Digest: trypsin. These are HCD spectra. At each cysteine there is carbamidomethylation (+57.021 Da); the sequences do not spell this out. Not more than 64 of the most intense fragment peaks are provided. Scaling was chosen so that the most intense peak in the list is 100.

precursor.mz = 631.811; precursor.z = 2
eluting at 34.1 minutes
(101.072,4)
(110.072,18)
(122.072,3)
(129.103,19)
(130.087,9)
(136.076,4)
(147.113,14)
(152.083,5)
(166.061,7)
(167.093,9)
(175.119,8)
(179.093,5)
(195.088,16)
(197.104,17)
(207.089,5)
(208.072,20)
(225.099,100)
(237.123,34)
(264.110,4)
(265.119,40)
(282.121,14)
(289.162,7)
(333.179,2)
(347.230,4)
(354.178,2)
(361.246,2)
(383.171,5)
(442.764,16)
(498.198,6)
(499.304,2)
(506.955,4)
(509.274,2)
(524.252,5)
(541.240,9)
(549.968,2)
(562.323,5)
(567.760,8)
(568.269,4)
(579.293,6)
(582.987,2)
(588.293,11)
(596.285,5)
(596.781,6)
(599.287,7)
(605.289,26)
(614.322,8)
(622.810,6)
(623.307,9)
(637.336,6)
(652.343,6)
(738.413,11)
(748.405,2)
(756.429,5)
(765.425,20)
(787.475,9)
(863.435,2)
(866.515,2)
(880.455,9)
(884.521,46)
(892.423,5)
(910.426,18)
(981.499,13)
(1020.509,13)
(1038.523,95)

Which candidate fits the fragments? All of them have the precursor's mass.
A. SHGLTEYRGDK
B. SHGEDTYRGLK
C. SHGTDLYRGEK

It's C: SHGTDLYRGEK. The counts of b and y ions that match are 6 for A, 6 for B and 12 for C.

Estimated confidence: very high
Matched peaks: 225.10 [b2] | 1038.52 [y9] | 765.43 [y6] | 129.10 [y1-18] | 110.07 [imm. H] | 197.10 [a2] | 195.09 [internal HG] | 147.11 [y1] | 282.12 [b3] | 981.50 [y8] | 1020.51 [y9-18] | 588.29 [y10^2] | 623.31 [prec-17^2] | 880.46 [y7] | 130.09 [y1-17] | 167.09 [internal HG-28] | 498.20 [b5] | 622.81 [prec-18^2] | 652.34 [y5] | 579.29 [y10-18^2] | 207.09 [b2-18] | 383.17 [b4] | 264.11 [b3-18] | 136.08 [imm. Y] | 863.44 [y7-17] | 748.41 [y6-17] | 333.18 [y3]